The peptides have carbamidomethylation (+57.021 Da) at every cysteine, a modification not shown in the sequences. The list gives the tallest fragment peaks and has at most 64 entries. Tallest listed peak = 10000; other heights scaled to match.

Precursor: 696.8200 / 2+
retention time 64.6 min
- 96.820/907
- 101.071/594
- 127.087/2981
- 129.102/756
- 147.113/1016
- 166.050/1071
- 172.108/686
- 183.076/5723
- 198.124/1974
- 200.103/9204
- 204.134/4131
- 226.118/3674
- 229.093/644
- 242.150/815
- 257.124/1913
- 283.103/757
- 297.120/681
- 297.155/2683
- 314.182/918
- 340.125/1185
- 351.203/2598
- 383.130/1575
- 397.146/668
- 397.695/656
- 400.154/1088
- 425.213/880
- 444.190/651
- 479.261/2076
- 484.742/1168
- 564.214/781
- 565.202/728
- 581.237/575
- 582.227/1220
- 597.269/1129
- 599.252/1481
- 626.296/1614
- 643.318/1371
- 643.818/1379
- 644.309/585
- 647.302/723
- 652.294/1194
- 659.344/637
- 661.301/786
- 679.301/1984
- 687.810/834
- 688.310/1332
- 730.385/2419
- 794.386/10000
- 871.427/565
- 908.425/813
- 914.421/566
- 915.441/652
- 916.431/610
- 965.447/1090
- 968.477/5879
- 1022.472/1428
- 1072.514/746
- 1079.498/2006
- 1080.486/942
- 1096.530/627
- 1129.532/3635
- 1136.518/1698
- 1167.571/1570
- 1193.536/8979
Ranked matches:
* AQGGGGGNPAM[Oxidation]QFGK | very high
Mass error: +0.2 ppm
Intensity explained: 63%
Bonds covered: 13 of 14
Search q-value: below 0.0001
Precursor neutral mass: 1391.625 Da
Residues the ladder does not order: P9-A10
Explained peaks:
immonium Q: 101.071
y1-H2O: 129.102
y1: 147.113
a2: 172.108
b2-NH3: 183.076
b2: 200.103
y2: 204.134
int GGN: 229.093
b3: 257.124
b4-NH3: 297.120
y3: 351.203
y7^2+: 397.695
int PAM[Oxidation]Q: 444.190
y4: 479.261
b8-H2O: 581.237
b8-NH3: 582.227
y13^2+: 597.269
b8: 599.252
y5: 626.296
y14^2+: 661.301
precursor-H2O^2+: 687.810
precursor-NH3^2+: 688.310
y7-CH4SO: 730.385
y7: 794.386
y8: 908.425
y9: 965.447
y10: 1022.472
y12-CH4SO: 1072.514
y11: 1079.498
y13-CH4SO: 1129.532
y12: 1136.518
y13: 1193.536

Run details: Sample details: organism: Synechococcus; treatment: uninfected. The proteins underwent trypsin digestion. Mass spectrometer Q Exactive, fragmentation HCD.